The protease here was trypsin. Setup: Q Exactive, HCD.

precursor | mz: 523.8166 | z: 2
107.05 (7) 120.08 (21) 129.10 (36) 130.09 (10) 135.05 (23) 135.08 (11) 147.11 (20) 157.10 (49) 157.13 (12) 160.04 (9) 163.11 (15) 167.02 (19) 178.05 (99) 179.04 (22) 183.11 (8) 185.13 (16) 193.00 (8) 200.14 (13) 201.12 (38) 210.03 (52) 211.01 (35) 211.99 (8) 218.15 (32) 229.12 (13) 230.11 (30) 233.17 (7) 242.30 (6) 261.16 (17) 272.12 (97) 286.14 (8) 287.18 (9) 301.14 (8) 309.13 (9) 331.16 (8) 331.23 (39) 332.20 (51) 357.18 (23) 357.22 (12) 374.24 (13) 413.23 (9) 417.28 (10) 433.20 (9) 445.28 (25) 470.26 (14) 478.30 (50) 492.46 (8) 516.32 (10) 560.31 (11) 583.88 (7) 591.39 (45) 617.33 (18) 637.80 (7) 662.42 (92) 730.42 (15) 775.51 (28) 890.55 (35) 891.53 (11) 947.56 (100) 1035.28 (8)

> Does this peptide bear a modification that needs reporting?
None to report.

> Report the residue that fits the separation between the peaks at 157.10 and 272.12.
Measured gap 115.02 versus residue mass 115.03: a match to aspartate (D).

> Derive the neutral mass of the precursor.
It comes to 1045.619 Da, via (m/z − 1.00728) × 2.

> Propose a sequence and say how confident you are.
VGDIALFLAK
Reliability: high

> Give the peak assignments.
y9 = 947.56, b3 = 272.12, y6 = 662.42, internal-ALF = 332.20, y4 = 478.30, b2 = 157.10, y5 = 591.39, y3 = 331.23, y2-NH3 = 201.12, a2 = 129.10, y2 = 218.15, y7 = 775.51, internal-IALF = 445.28, internal-GDIA = 357.18, Imm-F = 120.08, y1 = 147.11, internal-LF = 261.16, internal-IA = 185.13, internal-LFL = 374.24, y2-H2O = 200.14, internal-DI = 229.12, internal-IA-CO = 157.13, y1-NH3 = 130.09, internal-GDI = 286.14, internal-LF-CO = 233.17

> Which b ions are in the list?
b2 and b3.

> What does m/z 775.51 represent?
m/z 775.51 is labelled y7, which refers to the last 7 residues (IALFLAK), charge 1+.

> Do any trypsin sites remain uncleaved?
Missed cleavages: none.

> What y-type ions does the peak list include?
y1, y2, y3, y4, y5, y6, y7 and y9.